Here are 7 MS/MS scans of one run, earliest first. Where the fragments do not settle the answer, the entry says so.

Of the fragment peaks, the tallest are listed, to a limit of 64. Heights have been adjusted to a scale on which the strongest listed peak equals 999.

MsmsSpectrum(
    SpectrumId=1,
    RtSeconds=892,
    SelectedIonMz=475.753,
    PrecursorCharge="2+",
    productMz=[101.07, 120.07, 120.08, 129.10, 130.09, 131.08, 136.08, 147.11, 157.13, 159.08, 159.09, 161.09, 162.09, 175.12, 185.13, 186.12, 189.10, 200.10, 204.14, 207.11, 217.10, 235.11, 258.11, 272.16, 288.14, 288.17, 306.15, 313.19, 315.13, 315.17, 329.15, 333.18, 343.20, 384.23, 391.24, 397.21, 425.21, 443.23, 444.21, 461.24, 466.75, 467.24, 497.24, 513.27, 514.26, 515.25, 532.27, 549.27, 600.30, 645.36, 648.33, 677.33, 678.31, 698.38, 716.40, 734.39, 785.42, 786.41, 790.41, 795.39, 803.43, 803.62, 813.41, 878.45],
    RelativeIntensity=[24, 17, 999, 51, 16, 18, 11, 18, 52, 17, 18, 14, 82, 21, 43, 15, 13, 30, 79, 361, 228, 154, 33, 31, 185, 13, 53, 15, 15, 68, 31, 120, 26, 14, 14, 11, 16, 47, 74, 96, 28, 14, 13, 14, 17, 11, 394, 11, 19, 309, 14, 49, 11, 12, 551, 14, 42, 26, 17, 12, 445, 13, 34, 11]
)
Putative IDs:
#1 FSALAQEGK [0.99]
Modified residues: none
Chemical formula: C42H67N11O14
Intensity explained: 91%
Source protein: Tryptophan synthase alpha chain (trpA, A0A1M6HGU6)
Order not fixed by the main ion series: none
Labelled peaks:
ion	m/z
y1 +K	147.11
y2 +G	204.14
y3 +E	333.18
y4 +Q	461.24
y5 +A	532.27
y6 +L	645.36
y7 +A	716.40
y8 +S	803.43
b2 +FS	235.11
b3 +A	306.15
y1-H2O	129.10
y1-NH3	130.09
y2-H2O	186.12
y3-H2O	315.17
y4-H2O	443.23
y4-NH3	444.21
y5-H2O	514.26
y5-NH3	515.25
y7-H2O	698.38
y8-H2O	785.42
y8-NH3	786.41
b2-H2O	217.10
b3-H2O	288.14
a2	207.11
prec-H2O(2+)	466.75
prec-NH3(2+)	467.24
int SA-CO	131.08
int AL-CO	157.13
int SA	159.08
int AL	185.13
int AQ	200.10
int QE	258.11
int SAL	272.16
int LAQ	313.19
int AQE	329.15
int SALA	343.20
int ALAQ	384.23
immonium Q	101.07
immonium F	120.08

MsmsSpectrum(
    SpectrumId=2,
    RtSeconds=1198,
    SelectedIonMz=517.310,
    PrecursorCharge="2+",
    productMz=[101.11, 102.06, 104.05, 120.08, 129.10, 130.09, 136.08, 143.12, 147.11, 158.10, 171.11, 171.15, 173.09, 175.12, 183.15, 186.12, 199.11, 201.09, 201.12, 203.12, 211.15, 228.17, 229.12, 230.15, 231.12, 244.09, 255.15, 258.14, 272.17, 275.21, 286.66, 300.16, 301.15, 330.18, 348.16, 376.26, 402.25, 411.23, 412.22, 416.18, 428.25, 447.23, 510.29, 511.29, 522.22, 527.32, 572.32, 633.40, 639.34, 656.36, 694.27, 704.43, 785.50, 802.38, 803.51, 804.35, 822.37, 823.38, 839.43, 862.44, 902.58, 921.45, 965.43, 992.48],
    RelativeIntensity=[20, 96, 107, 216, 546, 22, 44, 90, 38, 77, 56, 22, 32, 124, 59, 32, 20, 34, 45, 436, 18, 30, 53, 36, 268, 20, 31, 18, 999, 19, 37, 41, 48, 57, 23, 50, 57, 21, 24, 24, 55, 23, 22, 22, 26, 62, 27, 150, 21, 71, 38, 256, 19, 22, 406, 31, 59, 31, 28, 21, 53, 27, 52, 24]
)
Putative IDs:
#1 MVVAGTVTKK [0.99]
Modified residues: none
Chemical formula: C45H84N12O13S
Intensity explained: 45%
Source protein: NADH-quinone oxidoreductase subunit B (nuoB, A0A6N7IQ60)
Order not fixed by the main ion series: G5-V7
Labelled peaks:
ion	m/z
y1 +K	147.11
y2 +K	275.21
y3 +T	376.26
y6 +GTV	633.40
y7 +A	704.43
y8 +V	803.51
y8(2+)	402.25
y9 +V	902.58
b2 +MV	231.12
b3 +V	330.18
y1-H2O	129.10
y1-NH3	130.09
a2	203.12
int GTV	258.14
immonium K	101.11
immonium M	104.05

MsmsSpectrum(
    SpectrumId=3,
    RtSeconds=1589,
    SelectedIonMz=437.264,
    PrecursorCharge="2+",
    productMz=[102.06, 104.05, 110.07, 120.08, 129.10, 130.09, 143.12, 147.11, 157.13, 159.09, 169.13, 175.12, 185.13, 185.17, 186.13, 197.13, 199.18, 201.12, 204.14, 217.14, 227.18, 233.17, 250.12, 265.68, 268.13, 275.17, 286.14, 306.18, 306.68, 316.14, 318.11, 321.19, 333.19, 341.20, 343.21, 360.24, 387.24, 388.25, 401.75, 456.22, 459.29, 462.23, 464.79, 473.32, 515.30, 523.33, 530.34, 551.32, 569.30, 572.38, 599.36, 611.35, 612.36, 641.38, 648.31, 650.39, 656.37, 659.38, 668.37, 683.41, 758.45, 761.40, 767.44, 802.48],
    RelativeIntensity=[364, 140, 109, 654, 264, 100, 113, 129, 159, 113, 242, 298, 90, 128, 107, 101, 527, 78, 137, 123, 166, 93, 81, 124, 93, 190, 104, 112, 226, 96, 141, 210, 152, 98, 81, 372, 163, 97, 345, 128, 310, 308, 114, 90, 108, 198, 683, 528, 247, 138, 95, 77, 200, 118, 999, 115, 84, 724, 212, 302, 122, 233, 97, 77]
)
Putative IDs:
#1 TIDRLAGK [0.60]
#2 AFT[Dehydrated]IAIAGK [0.25]
#3 anything else [0.15]
Labelled peaks, taking the likeliest candidate:
ion	m/z
y1 +K	147.11
y2 +G	204.14
y3 +A	275.17
y4 +L	388.25
y6 +DR	659.38
b5	599.36
y1-H2O	129.10
y1-NH3	130.09
y2-H2O	186.13
y6-H2O	641.38
y6-H2O(2+)	321.19
b2-H2O	197.13

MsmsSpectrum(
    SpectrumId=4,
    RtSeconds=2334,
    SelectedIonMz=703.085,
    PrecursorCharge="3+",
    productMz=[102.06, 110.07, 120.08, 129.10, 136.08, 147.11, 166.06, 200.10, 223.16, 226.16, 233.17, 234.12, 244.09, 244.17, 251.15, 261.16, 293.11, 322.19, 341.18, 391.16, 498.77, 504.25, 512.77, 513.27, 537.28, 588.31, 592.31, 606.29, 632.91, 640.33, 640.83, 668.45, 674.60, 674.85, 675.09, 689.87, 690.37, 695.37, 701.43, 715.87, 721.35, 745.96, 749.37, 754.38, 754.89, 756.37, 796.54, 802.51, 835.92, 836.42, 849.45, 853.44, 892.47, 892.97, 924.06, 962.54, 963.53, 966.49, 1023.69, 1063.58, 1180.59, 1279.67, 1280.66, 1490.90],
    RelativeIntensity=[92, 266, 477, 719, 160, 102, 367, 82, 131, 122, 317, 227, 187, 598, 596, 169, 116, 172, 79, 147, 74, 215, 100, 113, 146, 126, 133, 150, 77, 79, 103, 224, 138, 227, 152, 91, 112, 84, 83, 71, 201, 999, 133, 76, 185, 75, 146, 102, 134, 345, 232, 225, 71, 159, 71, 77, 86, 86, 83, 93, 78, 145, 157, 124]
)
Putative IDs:
#1 IFDQIPEGALNIKPIRVLA [0.90]
Modified residues: none
Chemical formula: C98H163N25O26
Intensity explained: 28%
Source protein: sulfate adenylyltransferase (SAMN02745219_03055, A0A1M6L4S9)
Order not fixed by the main ion series: I1-F2, D3-Q4, P6-E7, G8-I12, P14-A19
Labelled peaks:
ion	m/z
y6	668.45
y7 +K	796.54
y12(2+)	632.91
y14 +PE	1490.90
y14(2+)	745.96
y15(2+) +I	802.51
y17(2+) +DQ	924.06
b2 +IF	261.16
b4 +DQ	504.25
b11-H2O	1180.59
a2	233.17
int FDQ	391.16
immonium E	102.06
immonium F	120.08

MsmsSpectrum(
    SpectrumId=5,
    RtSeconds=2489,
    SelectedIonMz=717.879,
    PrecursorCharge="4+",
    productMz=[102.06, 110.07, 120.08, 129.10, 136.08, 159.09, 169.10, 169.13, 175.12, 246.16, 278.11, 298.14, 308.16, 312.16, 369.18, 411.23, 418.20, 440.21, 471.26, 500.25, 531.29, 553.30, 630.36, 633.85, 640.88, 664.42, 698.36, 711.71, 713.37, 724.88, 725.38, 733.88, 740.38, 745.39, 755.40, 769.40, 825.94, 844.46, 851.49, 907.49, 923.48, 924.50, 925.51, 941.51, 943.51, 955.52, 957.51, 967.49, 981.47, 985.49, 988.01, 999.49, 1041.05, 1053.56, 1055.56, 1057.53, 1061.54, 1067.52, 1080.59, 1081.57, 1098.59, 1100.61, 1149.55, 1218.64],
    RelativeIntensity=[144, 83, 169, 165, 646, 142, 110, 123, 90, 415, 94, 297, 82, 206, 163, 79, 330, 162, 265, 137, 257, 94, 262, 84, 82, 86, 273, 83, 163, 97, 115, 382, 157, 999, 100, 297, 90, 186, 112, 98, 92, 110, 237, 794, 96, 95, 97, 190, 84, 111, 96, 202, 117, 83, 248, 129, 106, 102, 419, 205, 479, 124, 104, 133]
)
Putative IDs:
#1 ETIED[Methyl]LRGGLPAEAALYNPVDVLGDAR [0.40]
#2 ETIEDLR[Methyl]GGLPAEAALYNPVDVLGDAR [0.15]
#3 E[Methyl]TIEDLRGGLPAEAALYNPVDVLGDAR [0.15]
#4 ETIE[Methyl]DLRGGLPAEAALYNPVDVLGDAR [0.15]
Source protein: Acetyltransferase (SAMN02745219_01243, A0A1M6ELP2)
Labelled peaks, taking the likeliest candidate:
ion	m/z
y1 +R	175.12
y2 +A	246.16
y4 +GD	418.20
y5 +L	531.29
y6 +V	630.36
y7 +D	745.39
y8 +V	844.46
y9 +P	941.51
y9(2+)	471.26
y10 +N	1055.56
y11 +Y	1218.64
b9	985.49
b10 +L	1098.59
b12(2+) +PA	633.85
b13(2+) +E	698.36
b14(2+) +A	733.88
b15(2+) +A	769.40
b16(2+) +L	825.94
b9-H2O	967.49
b10-H2O	1080.59
b10-NH3	1081.57
b14-H2O(2+)	724.88
b14-NH3(2+)	725.38
b20-H2O(2+)	1053.56
a1	102.06
a9	957.51
prec-H2O(4+)	713.37
int PA	169.10
int YN	278.11
int PAE	298.14
int PVD	312.16
int PAEA	369.18
int LPAE	411.23
int PAEAA	440.21
int PAEAAL	553.30
immonium Y	136.08

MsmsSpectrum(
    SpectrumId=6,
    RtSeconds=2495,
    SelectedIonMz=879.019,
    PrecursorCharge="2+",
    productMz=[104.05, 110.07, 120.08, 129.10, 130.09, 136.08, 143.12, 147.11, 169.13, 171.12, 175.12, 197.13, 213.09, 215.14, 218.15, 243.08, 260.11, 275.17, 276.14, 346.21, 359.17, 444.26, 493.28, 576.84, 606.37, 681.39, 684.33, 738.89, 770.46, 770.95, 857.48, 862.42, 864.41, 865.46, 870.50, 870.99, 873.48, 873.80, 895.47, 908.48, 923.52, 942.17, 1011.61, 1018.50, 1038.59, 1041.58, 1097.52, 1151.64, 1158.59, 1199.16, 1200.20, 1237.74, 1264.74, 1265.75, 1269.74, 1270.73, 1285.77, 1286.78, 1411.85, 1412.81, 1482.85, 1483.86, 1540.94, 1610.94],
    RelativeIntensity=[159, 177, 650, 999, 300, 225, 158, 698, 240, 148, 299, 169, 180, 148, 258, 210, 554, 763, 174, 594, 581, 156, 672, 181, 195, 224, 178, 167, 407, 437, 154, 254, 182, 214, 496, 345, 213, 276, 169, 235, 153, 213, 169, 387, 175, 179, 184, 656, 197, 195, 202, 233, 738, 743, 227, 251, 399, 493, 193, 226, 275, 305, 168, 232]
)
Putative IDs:
#1 GW[Oxidation]VLPVRDVLIFAGAK [0.40]
#2 anything else [0.60]
Labelled peaks:
ion	m/z
y1 +K	147.11
y2 +A	218.15
y3 +G	275.17
y4 +A	346.21
y5 +F	493.28
y6 +I	606.37
y12	1285.77
b2 +GW[Oxidation]	260.11
b3 +V	359.17
b9	1038.59
b10 +L	1151.64
b11 +I	1264.74
b13 +FA	1482.85
y1-H2O	129.10
y1-NH3	130.09
prec-NH3(2+)	870.50
immonium F	120.08
b11+i	1265.75
y12+i	1286.78
b13+i	1483.86

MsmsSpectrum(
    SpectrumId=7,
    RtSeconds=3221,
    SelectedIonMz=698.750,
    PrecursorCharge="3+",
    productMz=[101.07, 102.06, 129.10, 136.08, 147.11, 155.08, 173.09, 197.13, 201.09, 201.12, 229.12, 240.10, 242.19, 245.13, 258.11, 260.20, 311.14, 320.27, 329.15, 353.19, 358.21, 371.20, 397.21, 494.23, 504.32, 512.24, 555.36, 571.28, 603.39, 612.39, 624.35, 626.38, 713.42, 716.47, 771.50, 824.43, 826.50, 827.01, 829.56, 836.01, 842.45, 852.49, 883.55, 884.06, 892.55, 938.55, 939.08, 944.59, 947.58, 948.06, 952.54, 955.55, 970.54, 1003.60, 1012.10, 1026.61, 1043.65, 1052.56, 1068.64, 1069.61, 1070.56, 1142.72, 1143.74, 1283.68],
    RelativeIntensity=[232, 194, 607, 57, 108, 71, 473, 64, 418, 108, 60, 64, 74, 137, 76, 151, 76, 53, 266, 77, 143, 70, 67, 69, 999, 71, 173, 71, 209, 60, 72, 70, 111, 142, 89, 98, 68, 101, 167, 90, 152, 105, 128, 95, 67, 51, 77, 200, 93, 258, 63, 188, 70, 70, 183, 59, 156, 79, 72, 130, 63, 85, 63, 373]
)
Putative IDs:
#1 AEQLET[Dehydrated]GLKVVDLLVPFLK [0.45]
#2 AEQLE[Dehydrated]TGLKVVDLLVPFLK [0.40]
#3 anything else [0.15]
Labelled peaks, taking the likeliest candidate:
ion	m/z
y1 +K	147.11
y2 +L	260.20
y4 +PF	504.32
y5 +V	603.39
y6 +L	716.47
y7 +L	829.56
y8 +D	944.59
y9 +V	1043.65
y10 +V	1142.72
y15(2+)	827.01
y16(2+) +L	883.55
y17(2+) +Q	947.58
y18(2+) +E	1012.10
b2 +AE	201.09
b3 +Q	329.15
b5 +LE	571.28
y1-H2O	129.10
y2-H2O	242.19
y17-NH3(2+)	939.08
y18-NH3(2+)	1003.60
b3-H2O	311.14
b12-H2O(2+)	624.35
a2	173.09
int VP	197.13
int DL-CO	201.12
int DL	229.12
int EQ-H2O	240.10
int PF	245.13
int EQ	258.11
int EQL-H2O	353.19
int PFL	358.21
int EQL	371.20
immonium Q	101.07
immonium E	102.06

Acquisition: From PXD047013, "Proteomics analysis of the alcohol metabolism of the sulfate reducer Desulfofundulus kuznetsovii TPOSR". The sample originates from Desulfofundulus sp. TPOSR. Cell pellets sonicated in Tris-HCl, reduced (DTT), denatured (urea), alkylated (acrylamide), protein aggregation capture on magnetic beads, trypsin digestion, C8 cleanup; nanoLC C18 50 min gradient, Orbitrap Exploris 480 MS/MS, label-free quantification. Enzymatic digestion was performed using trypsin. Acquired on Orbitrap Exploris 480 with HCD.